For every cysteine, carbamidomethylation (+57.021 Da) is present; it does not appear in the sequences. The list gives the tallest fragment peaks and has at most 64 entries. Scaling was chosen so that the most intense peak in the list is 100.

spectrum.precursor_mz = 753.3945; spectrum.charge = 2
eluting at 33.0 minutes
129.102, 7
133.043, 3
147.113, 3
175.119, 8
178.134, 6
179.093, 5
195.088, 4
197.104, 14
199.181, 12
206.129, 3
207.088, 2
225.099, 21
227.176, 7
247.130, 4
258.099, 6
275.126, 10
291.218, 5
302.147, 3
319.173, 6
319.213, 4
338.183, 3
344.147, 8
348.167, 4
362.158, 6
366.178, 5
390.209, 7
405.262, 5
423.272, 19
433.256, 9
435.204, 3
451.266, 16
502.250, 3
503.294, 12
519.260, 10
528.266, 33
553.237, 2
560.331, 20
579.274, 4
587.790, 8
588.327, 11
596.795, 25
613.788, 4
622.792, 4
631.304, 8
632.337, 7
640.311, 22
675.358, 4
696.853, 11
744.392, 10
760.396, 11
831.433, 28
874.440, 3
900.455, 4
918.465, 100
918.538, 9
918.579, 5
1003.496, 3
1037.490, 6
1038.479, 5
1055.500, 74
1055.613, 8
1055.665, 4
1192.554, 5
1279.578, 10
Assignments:
- y1, 175.12
- y3, 319.17
- y4, 390.21
- y5, 503.29
- y6, 632.34
- y7, 760.40
- y8, 831.43
- y9, 918.47
- y10^2, 528.27
- y11^2, 596.80
- y12^2, 640.31
- y13^2, 696.85
- b2, 227.18
- b4, 451.27
- b5, 588.33
- b6, 675.36
- b9, 1003.50
- b9^2, 502.25
- y3-17, 302.15
- y9-18, 900.46
- y10-18^2, 519.26
- y11-18^2, 587.79
- y12-18^2, 631.30
- b4-18, 433.26
- a2, 199.18
- a4, 423.27
- a5, 560.33
- precursor-18^2, 744.39
- int. SH-28, 197.10
- int. SH-18, 207.09
- int. SH, 225.10
- int. HH-28, 247.13
- int. HH, 275.13
- int. LSH, 338.18
- int. SHH-18, 344.15
- int. SHH, 362.16
Top candidate: LLSHHSAQELAGSR (near certain, 99%)
PTMs: none | Formula: C63H104N22O21 | Theoretical neutral mass: 1504.7746 Da | Error: -0.1 ppm | Cleavages seen: 12 of 13 | Source protein: Hydroxymethylglutaryl-CoA synthase, mitochondrial (HMGCS2, P54868) | Species: Homo sapiens | Residues whose order the peaks leave open: G12-S13

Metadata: This sample is of Homo sapiens origin. Sample details: clinical group: histologically normal; time: fetal; material: liver; extract: basic reversed-phase peptide fractionation; method: basic reversed-phase fractionation, LTQ Orbitrap Elite; fraction: 16. Tandem mass spectra were obtained by HCD.